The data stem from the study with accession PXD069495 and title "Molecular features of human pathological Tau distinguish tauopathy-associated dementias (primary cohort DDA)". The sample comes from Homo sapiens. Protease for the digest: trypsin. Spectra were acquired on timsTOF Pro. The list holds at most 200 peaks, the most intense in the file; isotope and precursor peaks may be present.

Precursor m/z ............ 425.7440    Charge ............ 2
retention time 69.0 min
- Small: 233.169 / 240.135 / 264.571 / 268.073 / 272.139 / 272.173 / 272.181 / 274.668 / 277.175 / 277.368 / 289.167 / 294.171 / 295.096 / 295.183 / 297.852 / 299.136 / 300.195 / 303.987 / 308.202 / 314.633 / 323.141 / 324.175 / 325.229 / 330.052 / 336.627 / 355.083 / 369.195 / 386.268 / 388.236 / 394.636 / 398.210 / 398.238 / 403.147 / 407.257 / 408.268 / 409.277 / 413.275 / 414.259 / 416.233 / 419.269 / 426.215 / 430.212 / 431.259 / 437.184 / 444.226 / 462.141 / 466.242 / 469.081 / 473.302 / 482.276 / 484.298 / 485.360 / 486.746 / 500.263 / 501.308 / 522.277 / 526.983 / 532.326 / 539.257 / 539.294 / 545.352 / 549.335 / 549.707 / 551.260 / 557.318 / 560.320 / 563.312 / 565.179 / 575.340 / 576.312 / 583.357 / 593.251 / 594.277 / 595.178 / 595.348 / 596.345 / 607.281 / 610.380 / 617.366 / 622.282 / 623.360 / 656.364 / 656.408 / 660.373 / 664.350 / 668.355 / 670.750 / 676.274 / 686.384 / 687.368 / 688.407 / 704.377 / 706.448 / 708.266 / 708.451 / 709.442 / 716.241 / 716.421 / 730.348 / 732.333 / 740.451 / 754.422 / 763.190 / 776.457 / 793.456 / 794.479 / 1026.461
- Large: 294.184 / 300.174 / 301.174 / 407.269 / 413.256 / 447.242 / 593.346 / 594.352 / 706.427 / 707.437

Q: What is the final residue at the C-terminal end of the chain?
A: K, that is, lysine.

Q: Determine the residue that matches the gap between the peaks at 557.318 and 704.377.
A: Taking the difference yields 147.059, in agreement with phenylalanine (F), residue mass 147.068.

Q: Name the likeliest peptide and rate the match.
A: GSLWLFK (prob. 98%)

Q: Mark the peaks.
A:
- 593.346: y4
- 294.184: y2
- 594.352: y4 iso1
- 407.269: y3
- 300.174: internal-LW
- 706.427: y5
- 301.174: internal-LW iso1
- 447.242: internal-WLF
- 413.256: internal-LWL
- 576.312: y4-NH3
- 240.135: b3-H2O
- 388.236: y6-H2O^2+
- 444.226: b4
- 414.259: internal-LWL iso1
- 557.318: b5
- 539.294: b5-H2O
- 704.377: b6
- 416.233: a4
- 575.340: y4-H2O
- 793.456: y6

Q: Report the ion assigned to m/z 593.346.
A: Identity of m/z 593.346: y4 - the last 4 residues (WLFK), charge 1+.

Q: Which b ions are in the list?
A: b4, b5 and b6.

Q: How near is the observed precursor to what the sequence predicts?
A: Expected m/z 425.7447; deviation -1.7 ppm.